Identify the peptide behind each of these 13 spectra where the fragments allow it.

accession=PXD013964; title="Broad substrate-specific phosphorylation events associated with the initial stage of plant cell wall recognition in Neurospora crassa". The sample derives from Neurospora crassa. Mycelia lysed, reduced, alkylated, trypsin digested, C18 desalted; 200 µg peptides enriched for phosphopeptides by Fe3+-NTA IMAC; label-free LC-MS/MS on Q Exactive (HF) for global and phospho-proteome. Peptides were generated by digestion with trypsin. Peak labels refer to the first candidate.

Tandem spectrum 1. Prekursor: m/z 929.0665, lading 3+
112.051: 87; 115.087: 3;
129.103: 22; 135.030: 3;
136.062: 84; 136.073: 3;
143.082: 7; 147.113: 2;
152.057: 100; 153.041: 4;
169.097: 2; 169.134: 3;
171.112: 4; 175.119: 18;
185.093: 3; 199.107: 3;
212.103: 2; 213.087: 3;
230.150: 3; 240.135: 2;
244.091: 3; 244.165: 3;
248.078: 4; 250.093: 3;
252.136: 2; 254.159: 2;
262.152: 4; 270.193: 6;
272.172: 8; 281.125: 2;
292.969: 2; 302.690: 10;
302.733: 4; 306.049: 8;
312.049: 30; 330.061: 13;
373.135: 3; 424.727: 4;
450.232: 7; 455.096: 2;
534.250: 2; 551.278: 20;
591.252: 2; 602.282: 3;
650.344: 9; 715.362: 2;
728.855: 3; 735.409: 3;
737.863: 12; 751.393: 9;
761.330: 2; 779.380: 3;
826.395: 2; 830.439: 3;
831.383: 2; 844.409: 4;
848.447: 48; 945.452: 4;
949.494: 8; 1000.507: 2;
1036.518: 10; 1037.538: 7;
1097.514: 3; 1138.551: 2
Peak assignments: y1 = 175.12 | y4 = 450.23 | y5 = 551.28 | y6 = 650.34 | y7 = 751.39 | y8 = 848.45 | y8++ = 424.73 | y9 = 949.49 | y10 = 1036.52 | b2 = 230.15 | b6 = 602.28 | b7 = 715.36 | b8 = 844.41 | b9 = 945.45 | y5-NH3 = 534.25 | y8-H2O = 830.44 | y16-H3PO4++ = 737.86 | b8-H2O = 826.40 | int PGG = 212.10 | int DGA = 244.09 | int DGAE = 373.14
Sequence: TKDGAEIETST[+79.9663]PGGS[+79.9663]GTSTPTVTSSTR
How sure: long shot
Next best: TKDGAEIETST[+79.9663]PGGSGT[+79.9663]STPTVTSSTR [long shot]; TKDGAEIETS[+79.9663]TPGGS[+79.9663]GTSTPTVTSSTR [long shot]; TKDGAEIETS[+79.9663]TPGGSGT[+79.9663]STPTVTSSTR [long shot]

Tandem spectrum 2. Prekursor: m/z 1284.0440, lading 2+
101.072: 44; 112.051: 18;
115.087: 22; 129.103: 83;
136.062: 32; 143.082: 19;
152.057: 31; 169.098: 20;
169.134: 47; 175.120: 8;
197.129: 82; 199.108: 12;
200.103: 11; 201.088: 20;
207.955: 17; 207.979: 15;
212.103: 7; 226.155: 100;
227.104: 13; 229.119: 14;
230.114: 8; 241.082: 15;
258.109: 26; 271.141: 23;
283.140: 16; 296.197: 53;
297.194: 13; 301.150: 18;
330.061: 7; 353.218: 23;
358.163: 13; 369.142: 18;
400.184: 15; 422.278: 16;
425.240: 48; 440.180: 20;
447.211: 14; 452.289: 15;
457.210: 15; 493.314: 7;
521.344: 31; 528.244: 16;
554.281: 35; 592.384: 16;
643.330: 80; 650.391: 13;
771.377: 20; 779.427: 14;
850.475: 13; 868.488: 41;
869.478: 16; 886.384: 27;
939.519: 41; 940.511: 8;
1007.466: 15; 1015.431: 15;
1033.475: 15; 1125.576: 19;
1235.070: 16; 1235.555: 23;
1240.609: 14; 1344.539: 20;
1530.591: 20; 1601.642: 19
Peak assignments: y4 = 447.21 | y6 = 643.33 | y8 = 868.49 | y9 = 939.52 | y11 = 1125.58 | y12 = 1240.61 | b2 = 143.08 | b3 = 271.14 | b4 = 400.18 | b5 = 457.21 | b6 = 528.24 | b8 = 771.38 | b9 = 886.38 | b10 = 1015.43 | y2-H2O = 201.09 | y8-H2O = 850.48 | b5-NH3 = 440.18 | b13-H3PO4 = 1344.54 | b15-H3PO4 = 1530.59 | b16-H3PO4 = 1601.64 | a2 = 115.09 | parent-H3PO4++ = 1235.07 | int EGA = 258.11 | int PVV = 296.20 | int APK = 297.19 | int VEE = 358.16 | int PKPV = 422.28 | int PVVE = 425.24 | int PKPVV = 521.34 | int PVVEE = 554.28 | int PKPVVE = 650.39 | Q immonium = 101.07
Sequence: AAQEGAKDDEMT[+79.9663]DADAPKPVVEEA
How sure: near certain
Next best: -
Explained intensity: 52%; Order not shown by the fragments: K7-D8, M11-T12, A14-D15, P17-K18, P19-V20, V21-A24

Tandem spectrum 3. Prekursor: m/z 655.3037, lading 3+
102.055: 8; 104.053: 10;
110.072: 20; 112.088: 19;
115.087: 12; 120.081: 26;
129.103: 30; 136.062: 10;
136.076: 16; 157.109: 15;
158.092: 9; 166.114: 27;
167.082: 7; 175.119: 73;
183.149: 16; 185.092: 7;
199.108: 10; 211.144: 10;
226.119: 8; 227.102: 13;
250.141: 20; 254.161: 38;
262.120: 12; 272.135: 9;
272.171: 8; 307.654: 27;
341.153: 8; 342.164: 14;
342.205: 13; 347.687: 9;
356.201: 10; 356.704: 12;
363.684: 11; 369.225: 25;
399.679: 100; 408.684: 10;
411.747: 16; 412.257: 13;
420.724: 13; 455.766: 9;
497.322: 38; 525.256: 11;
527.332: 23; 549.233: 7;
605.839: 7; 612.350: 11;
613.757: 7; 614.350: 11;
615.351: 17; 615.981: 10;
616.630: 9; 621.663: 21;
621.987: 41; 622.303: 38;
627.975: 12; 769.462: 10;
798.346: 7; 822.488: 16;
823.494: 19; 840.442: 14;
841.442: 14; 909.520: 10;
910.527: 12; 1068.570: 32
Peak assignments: y1 = 175.12 | y5 = 527.33 | y7 = 769.46 | y10 = 1068.57 | b2++ = 157.11 | b4++ = 250.14 | b5++ = 307.65 | y1-NH3 = 158.09 | b6-H3PO4++ = 342.16 | b7-H3PO4 = 798.35 | b7-H3PO4++ = 399.68 | b10-H3PO4++ = 549.23 | b11-H3PO4++ = 613.76 | E immonium = 102.06 | R-NH3 immonium = 112.09
Sequence: RRADDS[+79.9663]DPSDELPLAAR
How sure: near certain
Next best: -
Explained intensity: 33%; Order not shown by the fragments: A3-D4, S6-D7, P8-D10, E11-L12, P13-A16

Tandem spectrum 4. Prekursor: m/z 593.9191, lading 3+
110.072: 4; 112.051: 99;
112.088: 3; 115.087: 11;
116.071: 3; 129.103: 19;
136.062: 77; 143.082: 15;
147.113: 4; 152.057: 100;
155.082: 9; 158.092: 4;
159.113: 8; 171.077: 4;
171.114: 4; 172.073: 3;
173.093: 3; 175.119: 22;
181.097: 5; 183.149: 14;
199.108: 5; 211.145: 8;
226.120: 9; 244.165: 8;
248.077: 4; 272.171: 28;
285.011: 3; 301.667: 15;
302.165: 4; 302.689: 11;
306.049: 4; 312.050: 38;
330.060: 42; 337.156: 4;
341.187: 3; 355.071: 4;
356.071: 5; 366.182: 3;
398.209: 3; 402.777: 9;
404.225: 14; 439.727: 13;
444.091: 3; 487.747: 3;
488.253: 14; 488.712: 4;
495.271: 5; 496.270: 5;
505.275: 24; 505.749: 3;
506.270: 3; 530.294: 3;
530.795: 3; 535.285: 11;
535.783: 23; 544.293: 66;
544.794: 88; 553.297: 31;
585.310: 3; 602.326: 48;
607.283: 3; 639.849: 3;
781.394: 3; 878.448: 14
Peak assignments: y1 = 175.12 | y4 = 404.23 | y5 = 505.28 | y6 = 602.33 | y6++ = 301.67 | b2 = 172.07 | y1-NH3 = 158.09 | R-NH3 immonium = 112.09
Sequence: NGS[+79.9663]LRSQS[+79.9663]STPTAASR
How sure: long shot
Next best: NGS[+79.9663]LRSQSS[+79.9663]TPTAASR [long shot]; NGS[+79.9663]LRSQSST[+79.9663]PTAASR [long shot]; NGSLRSQS[+79.9663]ST[+79.9663]PTAASR [long shot]

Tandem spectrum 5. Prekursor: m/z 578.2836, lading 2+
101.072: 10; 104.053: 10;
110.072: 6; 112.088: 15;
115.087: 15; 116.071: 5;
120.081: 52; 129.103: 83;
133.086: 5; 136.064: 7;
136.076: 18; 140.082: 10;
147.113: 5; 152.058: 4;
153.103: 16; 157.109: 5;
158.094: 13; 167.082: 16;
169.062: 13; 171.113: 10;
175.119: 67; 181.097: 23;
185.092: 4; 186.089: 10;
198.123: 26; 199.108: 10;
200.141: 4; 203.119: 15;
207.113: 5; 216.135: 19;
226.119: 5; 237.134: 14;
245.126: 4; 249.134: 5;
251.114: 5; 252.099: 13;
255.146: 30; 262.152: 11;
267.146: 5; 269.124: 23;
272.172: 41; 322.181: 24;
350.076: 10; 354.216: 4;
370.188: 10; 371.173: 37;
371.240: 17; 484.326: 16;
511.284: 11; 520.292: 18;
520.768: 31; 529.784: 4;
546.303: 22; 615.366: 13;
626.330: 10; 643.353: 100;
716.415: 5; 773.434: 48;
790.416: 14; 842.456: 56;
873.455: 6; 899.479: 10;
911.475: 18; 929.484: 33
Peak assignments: y1 = 175.12 | y2 = 272.17 | y3 = 371.24 | y4 = 484.33 | y5 = 615.37 | y6 = 716.42 | y7 = 773.43 | b2 = 216.14 | y1-H2O = 157.11 | y1-NH3 = 158.09 | y2-NH3 = 255.15 | y3-NH3 = 354.22 | y8-H3PO4 = 842.46 | y9-H3PO4 = 929.48 | b2-H2O = 198.12 | b2-NH3 = 199.11 | M immonium = 104.05 | R-NH3 immonium = 112.09
Sequence: KSS[+79.9663]GTMIVPR
How sure: near certain
Next best: -
Explained intensity: 36%; Order not shown by the fragments: K1-S2

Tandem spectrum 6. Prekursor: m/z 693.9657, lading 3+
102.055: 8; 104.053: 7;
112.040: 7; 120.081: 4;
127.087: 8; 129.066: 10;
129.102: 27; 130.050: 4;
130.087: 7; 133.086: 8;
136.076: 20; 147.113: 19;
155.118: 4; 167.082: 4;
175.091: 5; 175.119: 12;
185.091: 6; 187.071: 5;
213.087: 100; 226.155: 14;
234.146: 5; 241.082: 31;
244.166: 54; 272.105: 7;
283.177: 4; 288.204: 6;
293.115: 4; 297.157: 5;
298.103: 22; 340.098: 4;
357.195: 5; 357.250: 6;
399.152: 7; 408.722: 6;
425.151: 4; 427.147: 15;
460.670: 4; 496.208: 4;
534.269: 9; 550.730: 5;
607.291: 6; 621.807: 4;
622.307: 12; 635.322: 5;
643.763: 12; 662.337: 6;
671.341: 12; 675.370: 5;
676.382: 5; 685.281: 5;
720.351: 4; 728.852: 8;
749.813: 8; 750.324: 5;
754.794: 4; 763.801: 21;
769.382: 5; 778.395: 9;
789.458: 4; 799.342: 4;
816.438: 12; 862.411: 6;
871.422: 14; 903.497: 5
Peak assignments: y1 = 175.12 | y4 = 534.27 | y7 = 816.44 | y7++ = 408.72 | y10++ = 622.31 | b1 = 112.04 | M immonium = 104.05 | F immonium = 120.08 | Y immonium = 136.08
Sequence: [-17.0265]-QGM[+15.9949]TS[+79.9663]PVGYYTPGKPFDR
How sure: toss-up
Next best: [-17.0265]-QGM[+15.9949]TSPVGYYT[+79.9663]PGKPFDR [long shot]; [-17.0265]-QGM[+15.9949]T[+79.9663]SPVGYYTPGKPFDR [long shot]; [-17.0265]-QGM[+15.9949]TSPVGYY[+79.9663]TPGKPFDR [long shot]

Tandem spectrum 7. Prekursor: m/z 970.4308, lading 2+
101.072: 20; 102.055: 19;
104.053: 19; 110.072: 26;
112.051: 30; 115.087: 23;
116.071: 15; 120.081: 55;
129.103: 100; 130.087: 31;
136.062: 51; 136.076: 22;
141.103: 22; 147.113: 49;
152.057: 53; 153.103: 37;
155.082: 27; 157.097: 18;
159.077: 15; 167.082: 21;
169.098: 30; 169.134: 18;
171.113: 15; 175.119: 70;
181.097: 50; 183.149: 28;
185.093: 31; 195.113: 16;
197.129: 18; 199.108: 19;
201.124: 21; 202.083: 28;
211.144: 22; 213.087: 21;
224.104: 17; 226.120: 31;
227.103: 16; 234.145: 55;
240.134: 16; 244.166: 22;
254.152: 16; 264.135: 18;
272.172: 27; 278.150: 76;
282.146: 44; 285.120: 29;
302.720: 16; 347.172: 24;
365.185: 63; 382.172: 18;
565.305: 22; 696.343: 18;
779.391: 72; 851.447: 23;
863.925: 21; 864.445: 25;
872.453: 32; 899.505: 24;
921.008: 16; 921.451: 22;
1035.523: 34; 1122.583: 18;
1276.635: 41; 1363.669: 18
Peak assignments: y1 = 147.11 | y2 = 234.15 | y3 = 365.19 | y5 = 565.31 | y6 = 696.34 | y9 = 1035.52 | y12 = 1276.64 | y13 = 1363.67 | y15++ = 779.39 | b2 = 202.08 | y1-H2O = 129.10 | y1-NH3 = 130.09 | y3-H2O = 347.17 | b3-H3PO4 = 285.12 | b4-H3PO4 = 382.17 | parent-H3PO4++ = 921.45 | int PPS-H2O = 264.14 | int PPS = 282.15 | E immonium = 102.06 | M immonium = 104.05
Sequence: SNT[+79.9663]PPSPGSPLEMSIMSK
How sure: very likely
Next best: -
Explained intensity: 38%; Order not shown by the fragments: S1-N2, P7-S9, P10-E12, S14-I15

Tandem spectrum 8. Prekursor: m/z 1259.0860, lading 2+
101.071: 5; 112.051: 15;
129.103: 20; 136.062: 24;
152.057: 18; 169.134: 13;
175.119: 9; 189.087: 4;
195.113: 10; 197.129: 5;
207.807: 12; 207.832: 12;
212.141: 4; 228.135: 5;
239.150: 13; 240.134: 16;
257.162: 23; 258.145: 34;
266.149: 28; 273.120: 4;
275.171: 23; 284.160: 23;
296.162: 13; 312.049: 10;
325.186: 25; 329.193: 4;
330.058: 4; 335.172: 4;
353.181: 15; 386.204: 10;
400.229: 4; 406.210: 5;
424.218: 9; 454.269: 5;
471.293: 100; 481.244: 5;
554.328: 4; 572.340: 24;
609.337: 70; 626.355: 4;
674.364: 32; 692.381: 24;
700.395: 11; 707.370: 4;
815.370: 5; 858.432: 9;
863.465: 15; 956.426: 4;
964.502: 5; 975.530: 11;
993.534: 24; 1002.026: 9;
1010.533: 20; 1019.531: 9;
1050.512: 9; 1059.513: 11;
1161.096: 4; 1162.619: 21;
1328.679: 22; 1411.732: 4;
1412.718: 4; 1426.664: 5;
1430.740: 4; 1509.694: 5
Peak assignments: y2 = 275.17 | y4 = 471.29 | y5 = 572.34 | y6 = 700.40 | y7 = 863.47 | y8 = 964.50 | y10 = 1162.62 | y12 = 1426.66 | b2 = 189.09 | y1-H2O = 129.10 | y2-H2O = 257.16 | y2-NH3 = 258.15 | y4-NH3 = 454.27 | y5-H2O = 554.33 | y12-H3PO4 = 1328.68 | y13-H3PO4 = 1509.69 | y20-H3PO4++ = 1059.51 | b3-H2O = 284.16 | b8-H2O = 707.37 | b11-H3PO4 = 993.53 | int PPA = 266.15 | int PVQ = 325.19 | int PPAS = 353.18 | int PPASA = 424.22 | int PPASAG = 481.24 | Q immonium = 101.07
Sequence: TSLPPASAGKT[+79.9663]PS[+79.9663]PTTYQTPVQK
How sure: toss-up
Next best: TS[+79.9663]LPPASAGKTPS[+79.9663]PTTYQTPVQK [long shot]; T[+79.9663]SLPPASAGKTPS[+79.9663]PTTYQTPVQK [long shot]

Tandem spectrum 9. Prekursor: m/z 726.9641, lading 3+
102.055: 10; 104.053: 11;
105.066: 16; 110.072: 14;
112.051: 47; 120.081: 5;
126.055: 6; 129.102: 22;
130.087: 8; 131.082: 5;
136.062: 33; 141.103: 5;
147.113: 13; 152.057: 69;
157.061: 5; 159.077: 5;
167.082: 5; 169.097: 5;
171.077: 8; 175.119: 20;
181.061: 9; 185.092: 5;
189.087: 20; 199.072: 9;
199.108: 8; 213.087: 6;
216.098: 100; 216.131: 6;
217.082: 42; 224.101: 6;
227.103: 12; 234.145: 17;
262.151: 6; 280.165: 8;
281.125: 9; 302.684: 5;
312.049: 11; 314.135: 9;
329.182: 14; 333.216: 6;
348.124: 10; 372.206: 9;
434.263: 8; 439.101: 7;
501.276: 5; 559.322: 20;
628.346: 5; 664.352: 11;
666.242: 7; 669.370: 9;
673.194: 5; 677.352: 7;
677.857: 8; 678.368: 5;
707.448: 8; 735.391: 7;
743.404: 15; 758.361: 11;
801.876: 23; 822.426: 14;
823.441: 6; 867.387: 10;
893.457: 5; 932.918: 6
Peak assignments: y1 = 175.12 | y2 = 262.15 | y5 = 559.32 | y5++ = 280.17 | b2 = 217.08 | b3 = 348.12 | y6-H3PO4 = 628.35 | y15-H3PO4++ = 758.36 | y16-H3PO4++ = 801.88 | y18-H3PO4++ = 932.92 | b2-H2O = 199.07 | a2 = 189.09 | E immonium = 102.06 | M immonium = 104.05
Sequence: SEMMSGGSNAERSES[+79.9663]PSISR
How sure: likely
Next best: -

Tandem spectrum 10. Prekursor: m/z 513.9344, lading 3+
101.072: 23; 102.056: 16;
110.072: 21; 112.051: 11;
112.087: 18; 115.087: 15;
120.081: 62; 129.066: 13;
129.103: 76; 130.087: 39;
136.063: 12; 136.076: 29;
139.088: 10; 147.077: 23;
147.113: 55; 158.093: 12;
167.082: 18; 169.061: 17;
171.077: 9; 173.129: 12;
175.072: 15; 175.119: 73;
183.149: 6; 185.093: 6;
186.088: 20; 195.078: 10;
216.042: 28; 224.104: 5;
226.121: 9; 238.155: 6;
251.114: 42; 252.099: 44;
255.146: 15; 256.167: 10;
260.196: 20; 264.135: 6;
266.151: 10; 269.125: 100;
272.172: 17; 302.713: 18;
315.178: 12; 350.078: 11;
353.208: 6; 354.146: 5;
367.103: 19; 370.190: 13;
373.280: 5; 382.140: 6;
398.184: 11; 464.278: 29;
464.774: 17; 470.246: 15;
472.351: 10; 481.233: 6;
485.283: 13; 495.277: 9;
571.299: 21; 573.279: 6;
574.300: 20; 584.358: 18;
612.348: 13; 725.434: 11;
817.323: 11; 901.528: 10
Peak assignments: y1 = 147.11 | y2 = 260.20 | y3 = 373.28 | y4 = 472.35 | b2 = 175.07 | b5 = 573.28 | y1-H2O = 129.10 | y1-NH3 = 130.09 | a2 = 147.08 | Q immonium = 101.07 | R-NH3 immonium = 112.09
Sequence: SSQRNSQT[+79.9663]VVLLK
How sure: toss-up
Next best: SSQRNS[+79.9663]QTVVLLK [long shot]

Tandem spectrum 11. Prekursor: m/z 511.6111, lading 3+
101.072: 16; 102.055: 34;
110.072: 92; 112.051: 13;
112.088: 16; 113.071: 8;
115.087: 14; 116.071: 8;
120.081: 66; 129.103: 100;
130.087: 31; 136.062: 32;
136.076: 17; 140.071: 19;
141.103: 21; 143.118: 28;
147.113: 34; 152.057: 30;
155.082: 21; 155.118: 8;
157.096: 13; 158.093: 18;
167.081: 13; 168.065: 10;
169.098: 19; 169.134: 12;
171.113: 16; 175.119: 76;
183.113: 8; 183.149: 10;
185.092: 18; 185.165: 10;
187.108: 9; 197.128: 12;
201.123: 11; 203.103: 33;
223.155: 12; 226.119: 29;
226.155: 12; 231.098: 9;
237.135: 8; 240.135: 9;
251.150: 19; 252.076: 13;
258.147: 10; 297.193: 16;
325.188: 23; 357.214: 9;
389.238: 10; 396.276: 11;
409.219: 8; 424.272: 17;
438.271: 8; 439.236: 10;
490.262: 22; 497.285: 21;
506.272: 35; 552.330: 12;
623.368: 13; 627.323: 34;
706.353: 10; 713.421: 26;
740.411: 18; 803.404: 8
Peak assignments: y1 = 147.11 | y3 = 389.24 | y7 = 713.42 | y7++ = 357.21 | b2 = 171.11 | y1-H2O = 129.10 | y1-NH3 = 130.09 | y2-H2O = 258.15 | b5-H3PO4 = 497.29 | a2 = 143.12 | E immonium = 102.06 | R-NH3 immonium = 112.09
Sequence: VATRS[+79.9663]PKPGAVLEK
How sure: likely
Next best: VAT[+79.9663]RSPKPGAVLEK [long shot]

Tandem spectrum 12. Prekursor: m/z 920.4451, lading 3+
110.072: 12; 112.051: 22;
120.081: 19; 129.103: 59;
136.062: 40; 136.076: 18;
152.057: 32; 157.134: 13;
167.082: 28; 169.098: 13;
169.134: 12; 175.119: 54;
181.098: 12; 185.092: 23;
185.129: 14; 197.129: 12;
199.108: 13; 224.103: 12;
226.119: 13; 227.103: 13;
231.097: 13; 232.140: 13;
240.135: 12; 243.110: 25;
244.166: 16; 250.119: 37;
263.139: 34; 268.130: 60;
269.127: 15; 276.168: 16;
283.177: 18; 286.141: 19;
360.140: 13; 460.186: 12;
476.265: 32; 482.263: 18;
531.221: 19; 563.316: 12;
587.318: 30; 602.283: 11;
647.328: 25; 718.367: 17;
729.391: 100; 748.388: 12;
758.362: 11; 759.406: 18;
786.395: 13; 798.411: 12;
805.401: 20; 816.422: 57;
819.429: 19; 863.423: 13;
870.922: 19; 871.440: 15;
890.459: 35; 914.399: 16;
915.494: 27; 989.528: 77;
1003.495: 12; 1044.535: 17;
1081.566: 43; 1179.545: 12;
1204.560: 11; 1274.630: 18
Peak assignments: y1 = 175.12 | y2 = 276.17 | y5 = 563.32 | y8 = 914.40 | b8 = 748.39 | b9 = 819.43 | b10 = 890.46 | b11 = 989.53 | b13++ = 587.32 | y7-H3PO4 = 729.39 | y8-H3PO4 = 816.42 | y9-H3PO4 = 915.49 | y10-H3PO4 = 1044.54 | y12-H3PO4 = 1274.63 | int PST-H2O = 268.13 | int PST = 286.14 | int TEE = 360.14
Sequence: KTTSSTAAAAVPSTITEEVSPS[+79.9663]TSVTR
How sure: very likely
Next best: KTTSSTAAAAVPSTITEEVS[+79.9663]PSTSVTR [long shot]
Explained intensity: 39%; Order not shown by the fragments: K1-A8, P12-S13, T14-V19, S20-S22, T23-V25

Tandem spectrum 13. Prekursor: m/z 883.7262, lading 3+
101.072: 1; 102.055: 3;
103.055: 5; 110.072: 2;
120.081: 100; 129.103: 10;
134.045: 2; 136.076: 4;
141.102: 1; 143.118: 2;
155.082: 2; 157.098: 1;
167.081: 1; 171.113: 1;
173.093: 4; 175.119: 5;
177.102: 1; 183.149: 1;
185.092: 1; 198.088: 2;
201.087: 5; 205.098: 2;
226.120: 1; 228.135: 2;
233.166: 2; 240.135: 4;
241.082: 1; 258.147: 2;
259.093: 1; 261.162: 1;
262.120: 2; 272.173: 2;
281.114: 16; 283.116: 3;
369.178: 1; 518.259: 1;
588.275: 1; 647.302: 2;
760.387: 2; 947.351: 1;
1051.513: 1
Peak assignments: y1 = 175.12 | y4 = 518.26 | y5 = 647.30 | y6 = 760.39 | y8 = 1051.51 | b3-H3PO4 = 198.09 | int AV-CO = 143.12 | int AV = 171.11 | int SAV-H2O = 240.14 | int EE-H2O = 241.08 | int SAV = 258.15 | int EE = 259.09 | Q immonium = 101.07 | E immonium = 102.06 | F immonium = 120.08 | Y immonium = 136.08
Sequence: S[+79.9663]GASSAVPREESAAFAYQLEEVDR
How sure: toss-up
Next best: SGASSAVPREES[+79.9663]AAFAYQLEEVDR [long shot]; SGAS[+79.9663]SAVPREESAAFAYQLEEVDR [long shot]; SGASS[+79.9663]AVPREESAAFAYQLEEVDR [long shot]